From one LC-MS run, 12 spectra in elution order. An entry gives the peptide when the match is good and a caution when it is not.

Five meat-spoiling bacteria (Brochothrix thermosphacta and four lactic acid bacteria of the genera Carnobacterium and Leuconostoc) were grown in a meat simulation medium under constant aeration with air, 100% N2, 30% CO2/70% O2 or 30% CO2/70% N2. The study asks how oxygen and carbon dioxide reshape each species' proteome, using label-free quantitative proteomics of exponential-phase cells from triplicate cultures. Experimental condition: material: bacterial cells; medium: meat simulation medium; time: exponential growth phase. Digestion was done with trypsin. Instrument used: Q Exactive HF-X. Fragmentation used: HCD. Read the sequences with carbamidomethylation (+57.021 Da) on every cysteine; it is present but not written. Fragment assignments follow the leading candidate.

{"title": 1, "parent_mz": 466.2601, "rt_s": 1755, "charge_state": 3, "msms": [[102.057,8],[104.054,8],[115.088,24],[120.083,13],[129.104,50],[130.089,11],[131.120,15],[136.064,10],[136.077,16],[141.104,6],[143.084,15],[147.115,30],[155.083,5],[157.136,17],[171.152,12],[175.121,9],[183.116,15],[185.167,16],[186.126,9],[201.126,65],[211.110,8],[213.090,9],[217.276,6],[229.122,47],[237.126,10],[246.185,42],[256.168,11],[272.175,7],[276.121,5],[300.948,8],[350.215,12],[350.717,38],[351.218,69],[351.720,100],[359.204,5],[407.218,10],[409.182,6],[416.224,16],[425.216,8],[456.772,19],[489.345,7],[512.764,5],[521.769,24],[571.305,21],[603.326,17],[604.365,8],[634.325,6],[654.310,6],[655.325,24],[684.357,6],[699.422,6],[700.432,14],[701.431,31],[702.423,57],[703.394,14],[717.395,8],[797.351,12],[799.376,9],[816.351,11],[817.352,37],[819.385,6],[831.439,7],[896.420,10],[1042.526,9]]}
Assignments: [(147.12, "y1 +K"), (246.19, "y2 +V"), (1042.53, "y9"), (521.77, "y9²⁺"), (571.31, "y10²⁺ +V"), (143.08, "b2 +AA"), (256.17, "b3 +I"), (129.10, "y1-H2O"), (130.09, "y1-NH3"), (512.76, "y9-H2O²⁺"), (115.09, "a2")]
ID: AAIVN(deam)KDHSVDVK
ID confidence: fairly high, 90%
Error: +16.2 ppm
Bonds covered: 5 of 12

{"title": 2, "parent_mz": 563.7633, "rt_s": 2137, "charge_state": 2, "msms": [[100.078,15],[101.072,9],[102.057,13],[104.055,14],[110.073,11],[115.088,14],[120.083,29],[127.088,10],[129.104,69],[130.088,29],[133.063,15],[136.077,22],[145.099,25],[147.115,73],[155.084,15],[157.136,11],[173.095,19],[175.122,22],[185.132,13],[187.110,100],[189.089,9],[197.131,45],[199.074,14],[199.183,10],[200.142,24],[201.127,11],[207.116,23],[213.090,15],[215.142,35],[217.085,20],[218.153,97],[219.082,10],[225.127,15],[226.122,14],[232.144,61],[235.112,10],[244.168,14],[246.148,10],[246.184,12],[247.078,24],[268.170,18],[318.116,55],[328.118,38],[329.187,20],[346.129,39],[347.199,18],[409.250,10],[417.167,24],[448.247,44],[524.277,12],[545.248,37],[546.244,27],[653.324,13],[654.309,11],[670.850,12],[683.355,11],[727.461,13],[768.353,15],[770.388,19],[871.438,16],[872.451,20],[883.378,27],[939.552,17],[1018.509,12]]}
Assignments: [(147.12, "y1 +K"), (246.18, "y2 +V"), (409.25, "y3 +Y"), (524.28, "y4 +D"), (653.32, "y5 +E"), (768.35, "y6 +D"), (883.38, "y7 +D"), (129.10, "y1-H2O"), (130.09, "y1-NH3"), (225.13, "b2-H2O"), (102.06, "a1"), (215.14, "a2"), (136.08, "imm. Y")]
ID: ELDDEDYVK with an M+1 precursor
ID confidence: high, 99%
Bonds covered: 7 of 8

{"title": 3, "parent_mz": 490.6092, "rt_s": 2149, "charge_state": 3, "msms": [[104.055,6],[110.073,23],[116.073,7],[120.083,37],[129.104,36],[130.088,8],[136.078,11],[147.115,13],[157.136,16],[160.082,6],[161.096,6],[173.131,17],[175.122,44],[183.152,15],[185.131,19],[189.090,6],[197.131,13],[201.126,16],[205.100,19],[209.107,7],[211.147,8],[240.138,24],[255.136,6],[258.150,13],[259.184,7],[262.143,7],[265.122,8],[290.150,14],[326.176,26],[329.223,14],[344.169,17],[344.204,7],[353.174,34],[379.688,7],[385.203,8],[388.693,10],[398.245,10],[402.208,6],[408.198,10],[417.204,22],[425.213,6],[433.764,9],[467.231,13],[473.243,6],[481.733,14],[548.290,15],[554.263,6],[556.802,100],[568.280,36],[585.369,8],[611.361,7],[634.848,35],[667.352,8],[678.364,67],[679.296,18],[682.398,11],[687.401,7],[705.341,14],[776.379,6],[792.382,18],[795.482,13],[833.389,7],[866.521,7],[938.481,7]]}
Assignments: [(175.12, "y1 +R"), (290.15, "y2 +D"), (556.80, "y9²⁺"), (634.85, "y11²⁺ +GV"), (678.36, "y12²⁺ +S"), (201.13, "b2 +IS"), (258.15, "b3 +G"), (548.29, "y9-NH3²⁺"), (240.14, "b3-H2O"), (173.13, "a2")]
ID: ISGVPIVNNREDR with an M+1 precursor
ID confidence: high, 99%
Bonds covered: 6 of 12

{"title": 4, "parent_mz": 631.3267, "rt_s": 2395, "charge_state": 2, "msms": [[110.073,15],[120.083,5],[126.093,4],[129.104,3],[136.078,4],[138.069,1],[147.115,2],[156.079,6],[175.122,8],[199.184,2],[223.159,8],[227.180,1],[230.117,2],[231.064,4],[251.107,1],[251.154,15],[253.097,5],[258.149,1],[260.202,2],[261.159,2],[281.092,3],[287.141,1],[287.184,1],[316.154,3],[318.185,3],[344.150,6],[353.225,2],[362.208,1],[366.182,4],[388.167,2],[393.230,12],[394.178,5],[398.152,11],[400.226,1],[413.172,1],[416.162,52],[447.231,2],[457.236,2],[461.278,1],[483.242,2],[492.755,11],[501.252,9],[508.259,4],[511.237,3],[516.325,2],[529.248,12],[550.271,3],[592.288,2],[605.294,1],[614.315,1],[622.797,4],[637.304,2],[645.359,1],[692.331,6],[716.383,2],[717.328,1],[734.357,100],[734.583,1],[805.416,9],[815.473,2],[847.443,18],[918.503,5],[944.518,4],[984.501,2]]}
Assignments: [(147.12, "y1 +K"), (362.21, "y3 +SQ"), (605.29, "y5 +NE"), (692.33, "y6 +S"), (805.42, "y7 +L"), (918.50, "y8 +I"), (231.06, "b2 +N(deam)D"), (344.15, "b3 +I"), (457.24, "b4 +I"), (129.10, "y1-H2O"), (258.15, "y2-NH3"), (316.15, "a3")]
ID: N(deam)DIILSNESQK
ID confidence: fairly high, 90%
Error: +15.1 ppm
Bonds covered: 7 of 10

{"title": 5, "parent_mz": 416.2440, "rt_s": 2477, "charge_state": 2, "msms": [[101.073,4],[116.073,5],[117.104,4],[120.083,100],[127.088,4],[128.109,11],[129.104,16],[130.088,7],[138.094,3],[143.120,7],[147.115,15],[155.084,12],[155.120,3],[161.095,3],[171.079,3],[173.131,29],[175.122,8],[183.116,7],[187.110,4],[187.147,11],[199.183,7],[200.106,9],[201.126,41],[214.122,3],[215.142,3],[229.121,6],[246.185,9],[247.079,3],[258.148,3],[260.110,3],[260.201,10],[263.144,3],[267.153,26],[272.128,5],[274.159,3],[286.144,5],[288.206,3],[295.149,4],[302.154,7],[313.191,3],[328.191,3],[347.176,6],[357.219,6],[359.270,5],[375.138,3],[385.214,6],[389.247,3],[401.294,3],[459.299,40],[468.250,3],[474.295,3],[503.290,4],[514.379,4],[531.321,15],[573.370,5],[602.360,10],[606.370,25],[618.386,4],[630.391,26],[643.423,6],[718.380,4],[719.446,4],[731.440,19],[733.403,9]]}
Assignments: [(147.12, "y1 +K"), (389.25, "y3 +LE"), (503.29, "y4 +N"), (602.36, "y5 +V"), (229.12, "b2 +DL"), (328.19, "b3 +V"), (129.10, "y1-H2O"), (130.09, "y1-NH3"), (258.15, "y2-H2O"), (201.13, "a2")]
ID: DLVNLEK with an M+1 precursor
ID confidence: medium, 65%

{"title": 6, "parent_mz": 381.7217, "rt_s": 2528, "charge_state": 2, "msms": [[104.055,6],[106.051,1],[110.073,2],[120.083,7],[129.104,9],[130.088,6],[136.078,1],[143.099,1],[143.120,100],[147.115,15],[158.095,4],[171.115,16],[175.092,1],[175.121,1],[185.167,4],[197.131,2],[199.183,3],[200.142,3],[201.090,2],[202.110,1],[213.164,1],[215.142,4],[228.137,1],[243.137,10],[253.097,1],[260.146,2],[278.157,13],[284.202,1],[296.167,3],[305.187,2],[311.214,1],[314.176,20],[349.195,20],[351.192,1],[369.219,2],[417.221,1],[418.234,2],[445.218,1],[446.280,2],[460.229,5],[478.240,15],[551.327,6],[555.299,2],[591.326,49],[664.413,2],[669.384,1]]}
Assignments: [(147.12, "y1 +K"), (278.16, "y2 +M"), (349.20, "y3 +A"), (478.24, "y4 +E"), (591.33, "y5 +L"), (296.17, "y5²⁺"), (171.12, "b2 +GI"), (284.20, "b3 +L"), (129.10, "y1-H2O"), (130.09, "y1-NH3"), (260.15, "y2-H2O"), (460.23, "y4-H2O"), (143.12, "a2"), (201.09, "internal EA"), (215.14, "internal LE-CO"), (243.14, "internal LE"), (314.18, "internal LEA"), (445.22, "internal LEAM"), (104.06, "imm. M")]
ID: GILEAMK with an M+1 precursor
ID confidence: high, 98%
Bonds covered: 5 of 6

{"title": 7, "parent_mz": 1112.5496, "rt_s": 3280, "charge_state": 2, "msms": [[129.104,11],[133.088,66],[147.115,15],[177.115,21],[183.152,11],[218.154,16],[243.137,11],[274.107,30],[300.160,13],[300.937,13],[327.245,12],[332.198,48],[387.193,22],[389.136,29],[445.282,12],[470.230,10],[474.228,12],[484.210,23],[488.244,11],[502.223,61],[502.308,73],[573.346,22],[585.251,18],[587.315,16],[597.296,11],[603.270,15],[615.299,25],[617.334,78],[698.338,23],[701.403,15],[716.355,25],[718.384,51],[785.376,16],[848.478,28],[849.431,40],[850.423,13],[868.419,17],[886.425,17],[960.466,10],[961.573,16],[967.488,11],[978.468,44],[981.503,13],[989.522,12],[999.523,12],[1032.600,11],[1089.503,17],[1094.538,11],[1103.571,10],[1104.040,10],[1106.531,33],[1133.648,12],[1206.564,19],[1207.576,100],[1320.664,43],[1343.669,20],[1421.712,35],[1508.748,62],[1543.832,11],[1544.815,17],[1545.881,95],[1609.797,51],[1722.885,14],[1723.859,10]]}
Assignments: [(147.12, "y1 +K"), (218.15, "y2 +A"), (332.20, "y3 +N"), (445.28, "y4 +I"), (502.31, "y5 +G"), (617.33, "y6 +N(deam)"), (718.38, "y7 +T"), (849.43, "y8 +M"), (978.47, "y9 +E"), (1106.53, "y10 +Q"), (1207.58, "y11 +T"), (1320.66, "y12 +L"), (1421.71, "y13 +T"), (1508.75, "y14 +S"), (1609.80, "y15 +T"), (1722.89, "y16 +L"), (502.22, "b5"), (716.36, "b7 +LT"), (129.10, "y1-H2O"), (960.47, "y9-H2O"), (1089.50, "y10-NH3"), (484.21, "b5-H2O"), (597.30, "b6-H2O"), (698.34, "b7-H2O"), (785.38, "b8-H2O"), (886.43, "b9-H2O"), (999.52, "b10-H2O"), (474.23, "a5"), (1104.04, "parent-NH3²⁺"), (243.14, "internal EL"), (274.11, "internal SGE"), (300.16, "internal GEL"), (387.19, "internal SGEL"), (389.14, "internal DSGE")]
ID: LDSGELTSTLTQEMTN(deam)GINAK
ID confidence: high, 99%
Error: +12.1 ppm
Bonds covered: 16 of 20

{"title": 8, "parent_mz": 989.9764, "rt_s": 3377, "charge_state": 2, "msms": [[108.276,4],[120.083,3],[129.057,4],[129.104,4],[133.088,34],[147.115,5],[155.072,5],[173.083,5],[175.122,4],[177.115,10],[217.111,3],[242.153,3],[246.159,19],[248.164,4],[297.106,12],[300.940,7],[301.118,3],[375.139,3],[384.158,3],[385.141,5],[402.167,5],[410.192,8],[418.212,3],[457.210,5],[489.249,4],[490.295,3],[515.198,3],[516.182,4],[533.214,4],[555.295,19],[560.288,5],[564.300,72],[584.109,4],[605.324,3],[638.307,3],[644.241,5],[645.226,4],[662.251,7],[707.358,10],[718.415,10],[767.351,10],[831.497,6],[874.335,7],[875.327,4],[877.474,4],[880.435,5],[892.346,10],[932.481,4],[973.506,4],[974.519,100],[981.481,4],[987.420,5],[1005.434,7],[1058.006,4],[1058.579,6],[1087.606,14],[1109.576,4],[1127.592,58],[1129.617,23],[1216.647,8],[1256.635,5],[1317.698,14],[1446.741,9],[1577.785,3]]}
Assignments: [(175.12, "y1 +R"), (246.16, "y2 +A"), (418.21, "y4 +GD"), (489.25, "y5 +A"), (560.29, "y6 +A"), (707.36, "y7 +F"), (974.52, "y10 +PGI"), (1087.61, "y11 +I"), (1216.65, "y12 +E"), (1317.70, "y13 +T"), (1446.74, "y14 +E"), (1577.79, "y15 +M"), (402.17, "b4"), (533.21, "b5 +M"), (662.25, "b6 +E"), (892.35, "b8 +TE"), (1005.43, "b9 +I"), (384.16, "b4-H2O"), (385.14, "b4-NH3"), (515.20, "b5-H2O"), (516.18, "b5-NH3"), (644.24, "b6-H2O"), (645.23, "b6-NH3"), (874.34, "b8-H2O"), (875.33, "b8-NH3"), (987.42, "b9-H2O"), (301.12, "internal N(deam)AN"), (375.14, "internal NME"), (120.08, "imm. F")]
ID: TN(deam)ANMETEIPGIFAAGDAR
ID confidence: fairly high, 90%
Could also be: TNAN(deam)METEIPGIFAAGDAR [very low, 10%]
Localization is not certain.
Error: +14.2 ppm
Bonds covered: 12 of 18

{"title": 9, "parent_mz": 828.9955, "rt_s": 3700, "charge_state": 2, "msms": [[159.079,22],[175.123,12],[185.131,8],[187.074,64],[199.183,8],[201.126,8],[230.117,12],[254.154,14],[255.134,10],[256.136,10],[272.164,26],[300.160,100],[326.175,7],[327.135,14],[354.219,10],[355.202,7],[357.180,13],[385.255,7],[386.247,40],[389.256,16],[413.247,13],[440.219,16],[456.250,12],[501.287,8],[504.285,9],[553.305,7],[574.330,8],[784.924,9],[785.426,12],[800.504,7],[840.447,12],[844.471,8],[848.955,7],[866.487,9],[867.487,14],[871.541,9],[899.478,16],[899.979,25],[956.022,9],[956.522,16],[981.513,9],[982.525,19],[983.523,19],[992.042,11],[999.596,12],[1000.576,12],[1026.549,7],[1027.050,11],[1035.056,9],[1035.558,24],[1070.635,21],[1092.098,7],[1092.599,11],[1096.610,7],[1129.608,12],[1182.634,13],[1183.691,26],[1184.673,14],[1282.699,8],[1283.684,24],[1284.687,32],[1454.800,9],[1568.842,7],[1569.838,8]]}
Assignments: [(574.33, "y5"), (800.50, "y7 +LI"), (871.54, "y8 +A"), (999.60, "y9 +Q"), (1070.64, "y10 +A"), (1183.69, "y11 +L"), (256.14, "b3-H2O"), (357.18, "b4-H2O"), (456.25, "b5-H2O"), (840.45, "b9-NH3")]
ID: TTATVLAQALIQEGLK
ID confidence: fairly high, 85%
Error: +18.5 ppm
Bonds covered: 6 of 15

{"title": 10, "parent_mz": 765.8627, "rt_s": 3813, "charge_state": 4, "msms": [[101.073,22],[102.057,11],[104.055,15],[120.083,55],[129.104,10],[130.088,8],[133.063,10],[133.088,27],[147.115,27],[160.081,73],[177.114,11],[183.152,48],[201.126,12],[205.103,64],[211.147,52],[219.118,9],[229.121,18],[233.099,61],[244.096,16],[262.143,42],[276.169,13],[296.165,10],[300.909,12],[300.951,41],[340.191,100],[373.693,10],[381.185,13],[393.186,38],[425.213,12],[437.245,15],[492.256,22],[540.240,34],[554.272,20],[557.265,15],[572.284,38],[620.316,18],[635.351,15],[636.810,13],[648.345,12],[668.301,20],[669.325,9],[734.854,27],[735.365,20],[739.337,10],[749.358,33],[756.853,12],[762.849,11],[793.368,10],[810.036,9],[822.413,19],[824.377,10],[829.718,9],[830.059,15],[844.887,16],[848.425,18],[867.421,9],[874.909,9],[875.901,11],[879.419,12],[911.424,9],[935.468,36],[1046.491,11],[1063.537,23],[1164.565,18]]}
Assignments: no assignments
ID: unassigned

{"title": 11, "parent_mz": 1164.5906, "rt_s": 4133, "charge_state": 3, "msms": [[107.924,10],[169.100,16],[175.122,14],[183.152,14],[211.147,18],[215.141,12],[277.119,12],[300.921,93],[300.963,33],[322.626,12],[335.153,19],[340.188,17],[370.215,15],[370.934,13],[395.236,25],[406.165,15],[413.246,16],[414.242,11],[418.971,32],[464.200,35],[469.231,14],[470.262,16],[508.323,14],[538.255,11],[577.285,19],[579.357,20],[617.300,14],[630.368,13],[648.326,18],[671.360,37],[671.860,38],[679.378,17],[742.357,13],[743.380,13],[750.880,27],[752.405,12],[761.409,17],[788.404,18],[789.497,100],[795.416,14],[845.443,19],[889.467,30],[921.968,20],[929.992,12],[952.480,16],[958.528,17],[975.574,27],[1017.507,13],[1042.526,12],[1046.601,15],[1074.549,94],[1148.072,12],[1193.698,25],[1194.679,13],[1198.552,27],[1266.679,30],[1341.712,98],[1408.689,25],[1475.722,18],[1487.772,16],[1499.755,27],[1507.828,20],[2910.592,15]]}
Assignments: [(175.12, "y1 +R"), (335.15, "y2 +C"), (464.20, "y3 +E"), (577.29, "y4 +I"), (648.33, "y5 +A"), (761.41, "y6 +L"), (889.47, "y8 +GA"), (1074.55, "y10 +GQ"), (1341.71, "y13 +PAV"), (671.36, "y13²⁺"), (1198.55, "b10"), (1408.69, "b12 +PL"), (340.19, "internal PIE"), (370.22, "internal QGAL"), (679.38, "internal PLPIEE"), (742.36, "internal PIEECL"), (671.86, "y13²⁺ isotope")]
ID: LGLFNETEMYPLPIEECLPAVGQGALAIECR with an M+1 precursor
ID confidence: fairly high, 90%
Bonds covered: 11 of 30

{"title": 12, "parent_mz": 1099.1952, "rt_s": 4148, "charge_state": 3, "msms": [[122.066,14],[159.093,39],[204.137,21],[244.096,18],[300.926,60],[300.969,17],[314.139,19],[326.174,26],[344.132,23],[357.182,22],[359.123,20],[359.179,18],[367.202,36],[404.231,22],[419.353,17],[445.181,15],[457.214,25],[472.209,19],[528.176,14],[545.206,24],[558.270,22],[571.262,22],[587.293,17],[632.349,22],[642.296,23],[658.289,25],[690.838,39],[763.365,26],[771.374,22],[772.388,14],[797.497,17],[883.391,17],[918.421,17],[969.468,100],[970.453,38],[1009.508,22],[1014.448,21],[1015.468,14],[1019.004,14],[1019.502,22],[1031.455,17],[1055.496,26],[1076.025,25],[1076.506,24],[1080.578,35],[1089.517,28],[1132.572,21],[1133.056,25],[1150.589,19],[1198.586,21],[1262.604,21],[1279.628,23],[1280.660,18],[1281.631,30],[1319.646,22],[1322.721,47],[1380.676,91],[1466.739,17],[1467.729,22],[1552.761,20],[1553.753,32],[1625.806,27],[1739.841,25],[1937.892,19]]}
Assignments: [(204.14, "y2 +GK"), (367.20, "y3 +Y"), (918.42, "y8"), (1055.50, "y9 +H"), (642.30, "y11²⁺ +EV"), (1380.68, "y12 +P"), (690.84, "y12²⁺"), (1937.89, "y17"), (969.47, "y17²⁺"), (1019.00, "y18²⁺ +V"), (1076.51, "y19²⁺ +N(deam)"), (1133.06, "y20²⁺ +L"), (1198.59, "y21²⁺ +M"), (1319.65, "y23²⁺ +LE"), (545.21, "b4"), (658.29, "b5 +L"), (771.37, "b6 +L"), (1031.46, "b8 +EM"), (528.18, "b4-NH3"), (883.39, "b7-NH3"), (1014.45, "b8-NH3"), (314.14, "internal PES"), (326.17, "internal VPE"), (357.18, "internal NEL"), (359.12, "internal DNE"), (445.18, "internal PESM"), (472.21, "internal DNEL"), (558.27, "internal PESML"), (159.09, "imm. W"), (1019.50, "y18²⁺ isotope")]
ID: WDNELLEMLN(deam)VPESMLPEVHDSSYVYGK
ID confidence: medium, 80%
Could also be: WDNELLEMLNVPESMLPEVHDSSYVYGK with an M+1 precursor [very low, 5%]
The 1 Da shift has two readings: isotope or deamidation.